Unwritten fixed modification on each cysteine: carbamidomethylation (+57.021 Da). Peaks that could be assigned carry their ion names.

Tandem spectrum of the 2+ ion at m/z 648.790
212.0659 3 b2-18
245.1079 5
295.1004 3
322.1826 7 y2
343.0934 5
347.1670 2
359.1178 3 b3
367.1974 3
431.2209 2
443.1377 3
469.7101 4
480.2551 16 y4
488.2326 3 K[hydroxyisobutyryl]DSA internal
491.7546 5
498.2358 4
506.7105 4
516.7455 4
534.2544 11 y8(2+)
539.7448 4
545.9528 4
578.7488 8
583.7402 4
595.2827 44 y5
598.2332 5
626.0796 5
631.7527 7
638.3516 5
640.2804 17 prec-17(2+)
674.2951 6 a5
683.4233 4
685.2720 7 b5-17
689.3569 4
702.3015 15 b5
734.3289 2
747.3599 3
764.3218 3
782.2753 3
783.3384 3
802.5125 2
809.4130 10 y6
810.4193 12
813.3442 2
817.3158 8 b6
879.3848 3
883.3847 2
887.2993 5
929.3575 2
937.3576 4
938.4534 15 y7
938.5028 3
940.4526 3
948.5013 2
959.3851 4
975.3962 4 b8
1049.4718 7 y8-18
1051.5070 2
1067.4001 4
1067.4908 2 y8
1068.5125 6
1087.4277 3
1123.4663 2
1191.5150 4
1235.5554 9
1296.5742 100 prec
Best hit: DNEEK[hydroxyisobutyryl]DSAFR
Certainty: 90%
Other candidates: none
Mods: hydroxyisobutyrylation on K5; Cleavages seen: 6 of 9; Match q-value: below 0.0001; Neutral mass: 1295.565 Da; Order not shown by the fragments: D1-N2, S7-A8, F9-R10

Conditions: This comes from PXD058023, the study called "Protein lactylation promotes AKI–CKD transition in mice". The sample comes from Mus musculus. Conditions of this sample: material: kidney. The proteins had been digested by trypsin. What were the spectra measured on? timsTOF Pro. Processing: isotope clusters collapsed and converted to charge 1; other peaks left as measured.